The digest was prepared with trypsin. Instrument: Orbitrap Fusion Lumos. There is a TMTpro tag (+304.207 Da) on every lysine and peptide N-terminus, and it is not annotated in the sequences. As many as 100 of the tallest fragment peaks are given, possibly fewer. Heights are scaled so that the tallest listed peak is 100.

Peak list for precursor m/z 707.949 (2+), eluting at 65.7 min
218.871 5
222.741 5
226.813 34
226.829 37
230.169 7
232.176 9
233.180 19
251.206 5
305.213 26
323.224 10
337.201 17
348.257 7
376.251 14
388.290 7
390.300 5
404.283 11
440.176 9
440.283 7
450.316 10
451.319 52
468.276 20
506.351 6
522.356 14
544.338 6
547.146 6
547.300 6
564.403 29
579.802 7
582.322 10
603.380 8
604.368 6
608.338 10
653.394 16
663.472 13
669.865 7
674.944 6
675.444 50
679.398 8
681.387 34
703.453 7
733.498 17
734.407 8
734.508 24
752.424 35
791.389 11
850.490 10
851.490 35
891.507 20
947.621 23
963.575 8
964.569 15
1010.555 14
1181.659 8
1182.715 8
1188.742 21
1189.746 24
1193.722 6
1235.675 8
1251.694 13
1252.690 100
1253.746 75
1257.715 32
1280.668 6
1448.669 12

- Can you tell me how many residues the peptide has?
  8 residues.

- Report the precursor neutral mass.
  In daltons, 1413.883, from (m/z − 1.00728) × 2.

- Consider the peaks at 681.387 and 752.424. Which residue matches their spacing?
  Delta = 71.037; match: alanine (A) (residue mass 71.037).

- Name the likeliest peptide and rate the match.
  YGGVAVLK - 0.99

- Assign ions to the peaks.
  451.319 y1 +K, 564.403 y2 +L, 663.472 y3 +V, 734.508 y4 +A, 947.621 y7 +GGV, 468.276 b1 +Y, 582.322 b3 +GG, 681.387 b4 +V, 752.424 b5 +A, 851.490 b6 +V, 964.569 b7 +L, 734.407 b5-18, 440.283 a1, 653.394 a4, 305.213 tag ion

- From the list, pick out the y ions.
  y1, y2, y3, y4 and y7.

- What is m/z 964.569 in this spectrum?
  The peak at m/z 964.569 is assigned to b7, which represents the first 7 residues (YGGVAVL), charge 1+.

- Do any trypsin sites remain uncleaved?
  Count: 0.